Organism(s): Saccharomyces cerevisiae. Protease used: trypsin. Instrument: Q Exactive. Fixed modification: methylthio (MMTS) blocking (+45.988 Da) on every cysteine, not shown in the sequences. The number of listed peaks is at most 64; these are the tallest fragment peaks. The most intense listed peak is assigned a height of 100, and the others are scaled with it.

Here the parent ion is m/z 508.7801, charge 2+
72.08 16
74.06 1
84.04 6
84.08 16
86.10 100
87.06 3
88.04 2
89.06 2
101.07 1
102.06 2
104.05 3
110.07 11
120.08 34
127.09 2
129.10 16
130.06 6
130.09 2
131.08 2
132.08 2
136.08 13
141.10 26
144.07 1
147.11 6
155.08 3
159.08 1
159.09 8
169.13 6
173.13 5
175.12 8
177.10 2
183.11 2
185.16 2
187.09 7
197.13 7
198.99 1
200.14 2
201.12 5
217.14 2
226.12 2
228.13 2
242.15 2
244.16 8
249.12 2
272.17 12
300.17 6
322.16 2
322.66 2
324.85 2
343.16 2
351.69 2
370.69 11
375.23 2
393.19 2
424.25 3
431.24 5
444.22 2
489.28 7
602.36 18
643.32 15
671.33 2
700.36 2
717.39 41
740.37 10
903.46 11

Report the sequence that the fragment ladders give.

The uncharged mass of the precursor at m/z 508.7801 (2+) is 1015.546 Da.

The y ions, taken from the C-terminus, build up from water plus a proton (19.018):
y1 175.12: +156.10 = R
y3 375.23: +200.11 = tentatively L/I + S, or T + V, order unknown
y4 489.28: +114.05 = N
y5 602.36: +113.08 = L/I
y6 717.39: +115.03 = D
y7 903.46: +186.07 = W
MH+ exceeds the last y ion by 113.09, corresponding to L/I

Result: LWDLN[gap 200.11]R, incomplete where a mass is shown. Any L could be I.

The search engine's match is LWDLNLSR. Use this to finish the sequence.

- LS: calculated 200.116, observed 200.11
The whole peptide comes to 1015.545 Da, against 1015.546 measured.

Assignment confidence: near certain, 99%
Peaks accounted for: imm L/I 86.10, imm N 87.06, imm D 88.04, imm W 159.09, int LS-CO 173.13, y1 175.12, int LS-H2O 183.11, int LN-CO 200.14, int LS 201.12, int LN 228.13, a2 272.17, b2 300.17, int DLN 343.16, y3 375.23, y4 489.28, y5 602.36, y6-NH3 700.36, y6 717.39, y7 903.46